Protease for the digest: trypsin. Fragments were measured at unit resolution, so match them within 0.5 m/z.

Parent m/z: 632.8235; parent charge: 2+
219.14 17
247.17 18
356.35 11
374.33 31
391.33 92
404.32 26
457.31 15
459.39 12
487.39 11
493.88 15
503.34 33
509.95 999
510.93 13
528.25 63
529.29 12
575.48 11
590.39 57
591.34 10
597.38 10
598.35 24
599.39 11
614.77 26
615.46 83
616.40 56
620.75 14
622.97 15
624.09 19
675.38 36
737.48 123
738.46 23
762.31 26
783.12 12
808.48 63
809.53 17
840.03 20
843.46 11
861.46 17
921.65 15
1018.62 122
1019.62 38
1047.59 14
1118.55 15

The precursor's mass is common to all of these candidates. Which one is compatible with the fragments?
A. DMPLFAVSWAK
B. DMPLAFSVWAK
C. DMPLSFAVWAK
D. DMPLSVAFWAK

B, DMPLAFSVWAK. Ion matches (b and y): 13 for A, 17 for B, 13 for C and 11 for D.

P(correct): 99%
Peak assignments: 404.32 -> y3 | 503.34 -> y4 | 590.39 -> y5 | 737.48 -> y6 | 808.48 -> y7 | 1018.62 -> y9 | 509.95 -> y9²⁺ | 528.25 -> b5 | 675.38 -> b6 | 762.31 -> b7 | 861.46 -> b8 | 1118.55 -> b10 | 529.29 -> b5+i | 591.34 -> y5+i | 738.46 -> y6+i | 809.53 -> y7+i